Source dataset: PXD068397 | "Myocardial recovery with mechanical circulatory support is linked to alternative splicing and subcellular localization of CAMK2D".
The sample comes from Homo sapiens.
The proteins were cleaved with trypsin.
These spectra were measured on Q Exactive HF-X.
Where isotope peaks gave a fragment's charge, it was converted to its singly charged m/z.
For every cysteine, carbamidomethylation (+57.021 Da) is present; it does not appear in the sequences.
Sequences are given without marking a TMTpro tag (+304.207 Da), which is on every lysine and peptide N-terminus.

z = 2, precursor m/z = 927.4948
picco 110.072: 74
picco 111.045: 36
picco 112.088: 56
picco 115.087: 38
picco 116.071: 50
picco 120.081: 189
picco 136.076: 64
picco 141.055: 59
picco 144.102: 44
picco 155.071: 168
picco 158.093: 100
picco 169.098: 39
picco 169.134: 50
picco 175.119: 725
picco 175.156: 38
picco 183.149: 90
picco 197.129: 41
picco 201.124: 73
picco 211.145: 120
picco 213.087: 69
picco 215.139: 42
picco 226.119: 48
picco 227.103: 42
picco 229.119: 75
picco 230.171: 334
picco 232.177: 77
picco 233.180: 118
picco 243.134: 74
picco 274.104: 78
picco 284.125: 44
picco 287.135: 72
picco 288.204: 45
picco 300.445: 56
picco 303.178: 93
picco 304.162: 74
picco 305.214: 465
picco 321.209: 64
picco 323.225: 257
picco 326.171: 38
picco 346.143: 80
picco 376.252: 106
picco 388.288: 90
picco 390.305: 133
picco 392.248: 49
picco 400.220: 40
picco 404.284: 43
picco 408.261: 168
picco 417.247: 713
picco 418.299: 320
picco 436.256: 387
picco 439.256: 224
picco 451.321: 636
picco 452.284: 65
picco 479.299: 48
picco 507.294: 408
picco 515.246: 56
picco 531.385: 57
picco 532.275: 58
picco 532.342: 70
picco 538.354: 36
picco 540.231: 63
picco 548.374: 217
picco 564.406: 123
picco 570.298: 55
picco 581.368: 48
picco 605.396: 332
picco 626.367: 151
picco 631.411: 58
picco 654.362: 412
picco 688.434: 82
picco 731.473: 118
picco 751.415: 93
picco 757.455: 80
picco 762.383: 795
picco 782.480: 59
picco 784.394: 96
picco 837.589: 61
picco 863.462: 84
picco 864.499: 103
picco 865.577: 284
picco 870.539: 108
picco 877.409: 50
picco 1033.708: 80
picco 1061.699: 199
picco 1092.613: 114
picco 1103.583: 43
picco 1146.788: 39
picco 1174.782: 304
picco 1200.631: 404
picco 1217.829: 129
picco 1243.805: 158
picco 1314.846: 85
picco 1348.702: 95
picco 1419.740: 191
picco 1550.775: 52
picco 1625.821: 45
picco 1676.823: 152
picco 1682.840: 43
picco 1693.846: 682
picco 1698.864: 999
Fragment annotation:
| m/z | ion |
|---|---|
| 112.088 | imm R-NH3 |
| 120.081 | imm F |
| 158.093 | y1-NH3 |
| 175.119 | y1 |
| 287.135 | y2-NH3 |
| 304.162 | y2 |
| 305.214 | cleaved tag |
| 346.143 | DMV internal |
| 400.220 | y3-NH3 |
| 408.261 | a1 |
| 417.247 | y3 |
| 436.256 | b1 |
| 439.256 | PLLD internal |
| 479.299 | a2 |
| 507.294 | b2 |
| 515.246 | y4-NH3 |
| 532.275 | y4 |
| 570.298 | PLLDM internal |
| 626.367 | a3 |
| 654.362 | b3 |
| 751.415 | b4 |
| 762.383 | y6 |
| 864.499 | b5 |
| 877.409 | y7 |
| 1092.613 | b7 |
| 1103.583 | y9 |
| 1200.631 | y10 |
| 1419.740 | b10-H2O |
Proposed peptides:
  MAFPLLDMVDLER (confident, 99%)
Matched intensity: 41%; Bonds covered: 11 of 12; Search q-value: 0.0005; Residues the ladder does not order: M8-V9